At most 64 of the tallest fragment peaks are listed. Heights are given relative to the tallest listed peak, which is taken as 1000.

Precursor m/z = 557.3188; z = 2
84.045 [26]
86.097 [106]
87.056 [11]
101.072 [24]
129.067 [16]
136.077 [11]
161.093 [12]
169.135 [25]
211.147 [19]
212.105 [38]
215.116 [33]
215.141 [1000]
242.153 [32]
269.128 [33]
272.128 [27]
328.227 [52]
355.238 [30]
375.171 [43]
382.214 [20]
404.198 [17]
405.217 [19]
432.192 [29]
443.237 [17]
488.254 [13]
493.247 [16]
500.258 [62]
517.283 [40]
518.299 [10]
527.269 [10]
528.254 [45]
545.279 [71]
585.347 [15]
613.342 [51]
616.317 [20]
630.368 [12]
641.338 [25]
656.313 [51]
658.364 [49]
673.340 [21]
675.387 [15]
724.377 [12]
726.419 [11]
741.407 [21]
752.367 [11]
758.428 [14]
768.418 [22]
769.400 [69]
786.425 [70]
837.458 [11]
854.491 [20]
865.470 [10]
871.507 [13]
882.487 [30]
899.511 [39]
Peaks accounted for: 215.141 y2; 328.227 y3; 382.214 b4; 545.279 b5; 658.364 b6; 786.425 b7; 899.511 b8; 527.269 b5-H2O; 528.254 b5-NH3; 641.338 b6-NH3; 768.418 b7-H2O; 769.400 b7-NH3; 882.487 b8-NH3; 517.283 a5; 630.368 a6; 758.428 a7; 211.147 LP internal; 212.105 PN internal; 242.153 LQ internal; 269.128 GPN internal; 355.238 LQL internal; 375.171 PNY internal; 405.217 YLQ internal; 432.192 GPNY internal; 488.254 PNYL internal; 616.317 PNYLQ internal; 84.045 immonium Q-NH3; 86.097 immonium L/I; 87.056 immonium N; 101.072 immonium Q; 136.077 immonium Y
Sequence: LGPNYLQLPV (confidence 99%)
Formula: C53H84N12O14
Calculated mass: 1112.6230 Da
Precursor error: +0.0 ppm
Bond coverage: 5 of 9
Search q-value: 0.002
Neutral mass: 1112.623 Da

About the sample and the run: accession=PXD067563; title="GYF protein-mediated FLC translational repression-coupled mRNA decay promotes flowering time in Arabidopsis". Sample source (organism): Arabidopsis thaliana. Proteolysis: trypsin. Run on Orbitrap Eclipse, fragmented with HCD.